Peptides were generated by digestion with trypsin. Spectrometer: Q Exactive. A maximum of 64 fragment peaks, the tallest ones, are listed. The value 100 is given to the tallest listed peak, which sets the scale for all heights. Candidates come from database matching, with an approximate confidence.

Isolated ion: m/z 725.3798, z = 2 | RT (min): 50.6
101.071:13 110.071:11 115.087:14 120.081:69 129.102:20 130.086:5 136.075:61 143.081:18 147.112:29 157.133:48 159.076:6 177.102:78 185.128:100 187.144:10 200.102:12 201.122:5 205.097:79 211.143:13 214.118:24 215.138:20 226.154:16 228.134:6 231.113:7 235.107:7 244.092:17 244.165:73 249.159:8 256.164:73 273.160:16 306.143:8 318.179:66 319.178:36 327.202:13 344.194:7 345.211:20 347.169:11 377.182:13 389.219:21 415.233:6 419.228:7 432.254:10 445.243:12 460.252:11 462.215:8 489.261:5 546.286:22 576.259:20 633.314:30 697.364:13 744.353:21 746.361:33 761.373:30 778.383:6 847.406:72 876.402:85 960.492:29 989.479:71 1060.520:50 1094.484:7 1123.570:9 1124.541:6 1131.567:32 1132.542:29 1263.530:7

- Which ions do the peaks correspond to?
  y1 +K = 147.112, y4 +DAE = 462.215, y5 +N = 576.259, y7 +GL = 746.361, y8 +T = 847.406, y9 +I = 960.492, y10 +Y = 1123.570, y12^2+ +AA = 633.314, b2 +IA = 185.128, b3 +A = 256.164, b4 +A = 327.202, y1-H2O = 129.102, y1-NH3 = 130.086, a2 = 157.133, int(AAA) = 214.118, int(AAY) = 306.143, int(AAAY) = 377.182, int(AAYI) = 419.228, immonium Y = 136.075

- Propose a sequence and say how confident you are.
  1. IAAAYITGLNDAEK | firm, 98%
Likely co-fragmented peptide: GFIAALDQSGGSTPK (2+, m/z 724.87): b2 = 205.097, y2 = 244.165, b3 = 318.179, y3 = 345.211, b4 = 389.219, b5 = 460.252, y5 = 489.261, y6 = 546.286, y8 = 761.373, y9 = 876.402, y10 = 989.479, y11 = 1060.520